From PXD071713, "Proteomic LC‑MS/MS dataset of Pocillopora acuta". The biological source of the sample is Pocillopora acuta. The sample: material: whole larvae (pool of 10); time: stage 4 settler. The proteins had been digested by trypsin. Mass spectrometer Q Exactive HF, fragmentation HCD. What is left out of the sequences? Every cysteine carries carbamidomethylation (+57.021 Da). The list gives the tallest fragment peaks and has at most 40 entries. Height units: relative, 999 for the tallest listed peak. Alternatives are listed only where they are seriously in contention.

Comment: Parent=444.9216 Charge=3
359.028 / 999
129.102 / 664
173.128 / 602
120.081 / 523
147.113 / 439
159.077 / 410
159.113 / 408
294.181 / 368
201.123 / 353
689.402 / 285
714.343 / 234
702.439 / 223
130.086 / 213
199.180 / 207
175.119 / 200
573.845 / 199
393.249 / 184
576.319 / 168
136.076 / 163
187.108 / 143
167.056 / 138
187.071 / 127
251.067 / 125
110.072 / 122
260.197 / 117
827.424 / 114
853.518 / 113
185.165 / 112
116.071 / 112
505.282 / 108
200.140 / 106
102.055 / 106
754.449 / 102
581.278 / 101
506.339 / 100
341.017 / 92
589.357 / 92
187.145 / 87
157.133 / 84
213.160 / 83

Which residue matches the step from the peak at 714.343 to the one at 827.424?
Gap of 113.081 observed, consistent with residue mass 113.084 for leucine or isoleucine (L/I).

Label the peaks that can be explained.
147.113 [y1], 294.181 [y2], 393.249 [y3], 506.339 [y4], 573.845 [y9++], 187.071 [b2], 714.343 [b6], 827.424 [b7], 129.102 [y1-H2O], 130.086 [y1-NH3], 159.077 [a2], 102.055 [Imm-E], 120.081 [Imm-F]

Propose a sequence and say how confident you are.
{"DALREELIVFK": "99%"}

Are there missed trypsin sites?
Missed after R4; count 1.